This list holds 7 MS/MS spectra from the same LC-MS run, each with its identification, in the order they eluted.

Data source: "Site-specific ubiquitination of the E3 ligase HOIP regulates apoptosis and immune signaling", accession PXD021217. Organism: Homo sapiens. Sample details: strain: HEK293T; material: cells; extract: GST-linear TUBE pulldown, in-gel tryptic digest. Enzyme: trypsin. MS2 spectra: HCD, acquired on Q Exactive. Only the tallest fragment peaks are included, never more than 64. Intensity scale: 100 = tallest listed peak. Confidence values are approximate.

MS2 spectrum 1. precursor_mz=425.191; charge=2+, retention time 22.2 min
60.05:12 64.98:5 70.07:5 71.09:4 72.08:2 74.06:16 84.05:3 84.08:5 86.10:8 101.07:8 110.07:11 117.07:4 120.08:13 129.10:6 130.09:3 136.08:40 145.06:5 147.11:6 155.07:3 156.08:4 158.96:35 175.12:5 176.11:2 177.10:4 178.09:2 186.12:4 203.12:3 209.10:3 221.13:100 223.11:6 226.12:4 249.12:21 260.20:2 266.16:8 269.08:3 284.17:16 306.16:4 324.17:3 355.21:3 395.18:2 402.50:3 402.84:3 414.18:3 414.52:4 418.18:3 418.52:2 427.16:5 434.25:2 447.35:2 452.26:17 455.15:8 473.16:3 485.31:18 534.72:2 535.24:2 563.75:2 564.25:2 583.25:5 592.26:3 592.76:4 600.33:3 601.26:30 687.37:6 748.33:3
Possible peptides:
1. TFC[+45.9877]PAHK - 90%
Protein: Fatty acid synthase (FASN, P49327)
Peak annotations: {"y1": 147.11, "y2": 284.17, "y3": 355.21, "y4": 452.26, "y5": 601.26, "y6": 748.33, "b2": 249.12, "y1-H2O": 129.10, "y1-NH3": 130.09, "y2-H2O": 266.16, "y4-H2O": 434.25, "a1": 74.06, "a2": 221.13, "internal AH": 209.10, "internal PAH": 306.16, "internal C[+45.9877]PAH": 455.15, "P immonium": 70.07, "K-NH3 immonium": 84.08, "H immonium": 110.07, "F immonium": 120.08}

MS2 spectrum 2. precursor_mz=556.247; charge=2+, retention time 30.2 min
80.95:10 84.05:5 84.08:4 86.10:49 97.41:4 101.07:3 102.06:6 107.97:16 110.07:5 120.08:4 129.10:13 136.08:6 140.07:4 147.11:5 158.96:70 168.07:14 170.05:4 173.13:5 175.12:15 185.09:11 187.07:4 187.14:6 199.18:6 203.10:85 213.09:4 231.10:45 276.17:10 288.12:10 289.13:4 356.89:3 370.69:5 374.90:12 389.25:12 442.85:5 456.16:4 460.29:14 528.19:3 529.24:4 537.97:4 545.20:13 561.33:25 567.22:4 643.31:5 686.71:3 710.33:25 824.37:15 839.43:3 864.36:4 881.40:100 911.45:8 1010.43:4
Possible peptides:
1. TEGNC[+45.9877]TALTR - 90%
Protein: Cornulin (CRNN, Q9UBG3)
Peak annotations: {"y1": 175.12, "y2": 276.17, "y3": 389.25, "y4": 460.29, "y5": 561.33, "y6": 710.33, "y7": 824.37, "y8": 881.40, "y9": 1010.43, "b2": 231.10, "b3": 288.12, "y8-NH3": 864.36, "b2-H2O": 213.09, "a2": 203.10, "internal EG": 187.07, "E-H2O immonium": 84.05, "L/I immonium": 86.10, "E immonium": 102.06}

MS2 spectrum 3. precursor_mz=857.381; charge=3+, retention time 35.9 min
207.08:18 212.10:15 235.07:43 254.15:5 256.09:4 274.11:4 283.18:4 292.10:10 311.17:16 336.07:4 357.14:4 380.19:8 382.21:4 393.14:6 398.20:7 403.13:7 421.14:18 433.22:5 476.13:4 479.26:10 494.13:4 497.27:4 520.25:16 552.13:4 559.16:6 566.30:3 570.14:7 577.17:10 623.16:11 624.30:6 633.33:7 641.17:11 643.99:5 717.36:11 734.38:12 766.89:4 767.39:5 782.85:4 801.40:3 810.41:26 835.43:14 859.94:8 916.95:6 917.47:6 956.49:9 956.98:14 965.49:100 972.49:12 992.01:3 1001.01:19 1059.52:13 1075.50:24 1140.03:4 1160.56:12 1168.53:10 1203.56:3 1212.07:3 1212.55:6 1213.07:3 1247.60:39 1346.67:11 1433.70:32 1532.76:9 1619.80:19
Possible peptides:
1. M[+15.9949]SGEC[+45.9877]APNVSVSVSTSHTTISGGGSR - 90%
Protein: Keratin, type II cytoskeletal 1 (KRT1, P04264)
Peak annotations: {"y5": 433.22, "y6": 520.25, "y7": 633.33, "y8": 734.38, "y9": 835.43, "y10": 972.49, "y11": 1059.52, "y12": 1160.56, "y13": 1247.60, "y13(2+)": 624.30, "y14": 1346.67, "y15": 1433.70, "y15(2+)": 717.36, "y16": 1532.76, "y16(2+)": 766.89, "y17": 1619.80, "y17(2+)": 810.41, "y18(2+)": 859.94, "y19(2+)": 916.95, "y20(2+)": 965.49, "y21(2+)": 1001.01, "y22(2+)": 1075.50, "y23(2+)": 1140.03, "y24(2+)": 1168.53, "b2": 235.07, "b3": 292.10, "b4": 421.14, "b5": 570.14, "b6": 641.17, "y17-H2O(2+)": 801.40, "y20-H2O(2+)": 956.49, "y20-NH3(2+)": 956.98, "y21-H2O(2+)": 992.01, "b4-CH4SO": 357.14, "b4-H2O": 403.13, "b5-H2O": 552.13, "b6-CH4SO": 577.17, "b6-H2O": 623.16, "a2": 207.08, "a4": 393.14, "internal PN": 212.10, "internal PNV": 311.17, "internal GEC[+45.9877]": 336.07, "internal APNV": 382.21, "internal PNVS": 398.20, "internal PNVSV": 497.27, "y16(2+) M+1": 767.39}

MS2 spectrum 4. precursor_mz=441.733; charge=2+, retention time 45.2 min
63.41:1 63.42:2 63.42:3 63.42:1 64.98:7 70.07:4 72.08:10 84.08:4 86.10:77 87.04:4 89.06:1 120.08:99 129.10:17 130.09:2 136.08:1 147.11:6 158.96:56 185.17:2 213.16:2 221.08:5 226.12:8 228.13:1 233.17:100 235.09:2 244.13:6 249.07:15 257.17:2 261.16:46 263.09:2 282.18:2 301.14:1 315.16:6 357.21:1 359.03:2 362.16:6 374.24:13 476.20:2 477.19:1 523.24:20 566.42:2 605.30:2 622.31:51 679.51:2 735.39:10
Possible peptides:
1. FIVC[+45.9877]LNK - 90%
Protein: DNA-dependent protein kinase catalytic subunit (PRKDC, P78527)
Peak annotations: {"y1": 147.11, "y3": 374.24, "y4": 523.24, "y6": 735.39, "b2": 261.16, "b5": 622.31, "y1-H2O": 129.10, "y1-NH3": 130.09, "y2-NH3": 244.13, "y3-NH3": 357.21, "a2": 233.17, "internal IV-CO": 185.17, "internal IV": 213.16, "internal VC[+45.9877]-CO": 221.08, "internal LN": 228.13, "internal C[+45.9877]L-CO": 235.09, "internal VC[+45.9877]": 249.07, "internal C[+45.9877]L": 263.09, "internal IVC[+45.9877]": 362.16, "internal VC[+45.9877]LN": 476.20, "V immonium": 72.08, "K-NH3 immonium": 84.08, "L/I immonium": 86.10, "F immonium": 120.08}

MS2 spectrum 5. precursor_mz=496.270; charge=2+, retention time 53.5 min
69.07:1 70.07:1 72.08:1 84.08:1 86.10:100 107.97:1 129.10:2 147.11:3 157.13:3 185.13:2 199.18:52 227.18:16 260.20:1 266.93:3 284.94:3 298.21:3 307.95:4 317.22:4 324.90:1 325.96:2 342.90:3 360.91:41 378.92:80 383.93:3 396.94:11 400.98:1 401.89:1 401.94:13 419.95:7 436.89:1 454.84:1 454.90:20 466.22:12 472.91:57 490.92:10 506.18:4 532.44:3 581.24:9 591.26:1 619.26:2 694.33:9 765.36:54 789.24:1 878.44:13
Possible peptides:
1. ILALDC[+45.9877]GLK - 90%
Protein: Multifunctional protein CAD (CAD, P27708)
Peak annotations: {"y1": 147.11, "y2": 260.20, "y3": 317.22, "y4": 466.22, "y5": 581.24, "y6": 694.33, "y7": 765.36, "y8": 878.44, "b2": 227.18, "b3": 298.21, "y1-H2O": 129.10, "a2": 199.18, "internal LA-CO": 157.13, "internal LA": 185.13, "K-NH3 immonium": 84.08, "L/I immonium": 86.10}

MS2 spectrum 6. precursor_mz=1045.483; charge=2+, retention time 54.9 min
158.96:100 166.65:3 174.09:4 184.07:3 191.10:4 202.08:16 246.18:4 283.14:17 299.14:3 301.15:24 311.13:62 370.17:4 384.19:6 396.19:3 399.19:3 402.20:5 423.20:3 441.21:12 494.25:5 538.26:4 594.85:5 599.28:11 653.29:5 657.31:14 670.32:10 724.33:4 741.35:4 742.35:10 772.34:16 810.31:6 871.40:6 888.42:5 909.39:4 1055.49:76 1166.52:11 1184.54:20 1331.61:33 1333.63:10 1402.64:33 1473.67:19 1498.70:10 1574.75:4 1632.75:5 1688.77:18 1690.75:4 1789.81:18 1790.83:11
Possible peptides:
1. NSVTGGTAAFEPSVDYC[+45.9877]VVK - 90%
Protein: Multifunctional protein CAD (CAD, P27708)
Peak annotations: {"y2": 246.18, "y4": 494.25, "y5": 657.31, "y6": 772.34, "y7": 871.40, "y9": 1055.49, "y10": 1184.54, "y11": 1331.61, "y12": 1402.64, "y13": 1473.67, "y14": 1574.75, "y16": 1688.77, "y17": 1789.81, "b2": 202.08, "b3": 301.15, "b4": 402.20, "y10-H2O": 1166.52, "b2-H2O": 184.07, "b3-H2O": 283.14, "b4-H2O": 384.19, "b5-H2O": 441.21, "b7-H2O": 599.28, "b8-H2O": 670.32, "b9-H2O": 741.35, "b9-NH3": 742.35, "b10-H2O": 888.42, "a2": 174.09, "internal PSVD": 399.19}

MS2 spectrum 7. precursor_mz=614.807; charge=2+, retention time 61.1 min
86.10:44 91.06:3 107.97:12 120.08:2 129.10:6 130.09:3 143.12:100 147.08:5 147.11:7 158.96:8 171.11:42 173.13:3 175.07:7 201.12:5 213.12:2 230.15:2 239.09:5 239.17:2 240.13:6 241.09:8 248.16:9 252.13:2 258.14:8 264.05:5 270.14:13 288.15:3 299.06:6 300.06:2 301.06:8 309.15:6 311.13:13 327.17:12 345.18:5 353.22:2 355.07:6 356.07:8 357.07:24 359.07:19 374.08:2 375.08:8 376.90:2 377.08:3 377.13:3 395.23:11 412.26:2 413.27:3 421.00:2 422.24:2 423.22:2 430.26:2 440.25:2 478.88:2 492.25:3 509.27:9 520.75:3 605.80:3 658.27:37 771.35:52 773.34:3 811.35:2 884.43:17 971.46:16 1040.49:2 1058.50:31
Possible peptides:
1. GLSSLLC[+45.9877]NFTK - 90%
Protein: DNA-dependent protein kinase catalytic subunit (PRKDC, P78527)
Peak annotations: {"y1": 147.11, "y2": 248.16, "y3": 395.23, "y4": 509.27, "y5": 658.27, "y6": 771.35, "y7": 884.43, "y8": 971.46, "y9": 1058.50, "b2": 171.11, "b3": 258.14, "b4": 345.18, "y1-H2O": 129.10, "y1-NH3": 130.09, "y4-NH3": 492.25, "y9-H2O": 1040.49, "y9-H2O(2+)": 520.75, "b3-H2O": 240.13, "b4-H2O": 327.17, "b5-H2O": 440.25, "a2": 143.12, "a3": 230.15, "precursor-H2O(2+)": 605.80, "internal SS-CO": 147.08, "internal LS-CO": 173.13, "internal SS": 175.07, "internal LS": 201.12, "internal C[+45.9877]N": 264.05, "internal LSS-H2O": 270.14, "internal LSS": 288.15, "internal LC[+45.9877]N": 377.13, "L/I immonium": 86.10, "F immonium": 120.08}